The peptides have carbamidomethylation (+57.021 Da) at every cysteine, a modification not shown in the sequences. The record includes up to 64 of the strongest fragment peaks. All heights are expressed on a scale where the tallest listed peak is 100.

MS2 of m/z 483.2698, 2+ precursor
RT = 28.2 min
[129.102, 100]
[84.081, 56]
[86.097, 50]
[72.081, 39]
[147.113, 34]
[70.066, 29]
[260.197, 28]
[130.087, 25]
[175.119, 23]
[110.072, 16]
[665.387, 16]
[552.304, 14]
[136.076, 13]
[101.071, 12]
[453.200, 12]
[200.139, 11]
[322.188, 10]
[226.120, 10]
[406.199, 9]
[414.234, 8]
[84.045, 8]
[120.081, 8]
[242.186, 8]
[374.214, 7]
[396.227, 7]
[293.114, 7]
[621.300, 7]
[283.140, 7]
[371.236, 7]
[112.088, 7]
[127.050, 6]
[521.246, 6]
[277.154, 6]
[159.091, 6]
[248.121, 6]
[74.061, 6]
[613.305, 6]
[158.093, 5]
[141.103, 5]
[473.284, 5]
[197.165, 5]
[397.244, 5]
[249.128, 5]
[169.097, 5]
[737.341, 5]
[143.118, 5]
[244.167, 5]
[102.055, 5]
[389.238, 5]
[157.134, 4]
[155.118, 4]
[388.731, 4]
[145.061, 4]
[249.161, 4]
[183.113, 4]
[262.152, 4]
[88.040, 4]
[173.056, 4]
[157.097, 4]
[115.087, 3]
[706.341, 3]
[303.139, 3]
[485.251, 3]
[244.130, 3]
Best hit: GDKLYELK
Confidence: 99%
Precursor error: +2.2 ppm
Cleavages seen: 6 of 7
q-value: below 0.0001
Protein match: Amino acid ABC transporter ATP-binding protein (OGH68_24610, A0ABY6IIU6)
Position in protein: 71-78
Taxon: Streptomyces peucetius
Neutral mass: 964.525 Da
Order taken from the database: G1-D2
Marked peaks: [(129.102, "y1-H2O"), (84.081, "immonium K-NH3"), (86.097, "immonium L/I"), (147.113, "y1"), (260.197, "y2"), (130.087, "y1-NH3"), (665.387, "y5"), (552.304, "y4"), (136.076, "immonium Y"), (406.199, "internal-LYE"), (414.234, "b4"), (84.045, "immonium E-H2O"), (242.186, "y2-H2O"), (396.227, "b4-H2O"), (283.140, "b3-H2O"), (397.244, "y6^2"), (102.055, "immonium E"), (389.238, "y3"), (388.731, "y6-NH3^2"), (145.061, "a2"), (88.040, "immonium D"), (173.056, "b2"), (706.341, "b6")]

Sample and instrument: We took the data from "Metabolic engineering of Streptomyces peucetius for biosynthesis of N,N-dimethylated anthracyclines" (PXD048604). Species of origin: Streptomyces peucetius subsp. caesius. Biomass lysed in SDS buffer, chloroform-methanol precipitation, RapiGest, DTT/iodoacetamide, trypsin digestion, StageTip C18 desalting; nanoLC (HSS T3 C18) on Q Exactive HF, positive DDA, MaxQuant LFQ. Protein cleavage by trypsin. Which instrument and fragmentation? Q Exactive HF and HCD.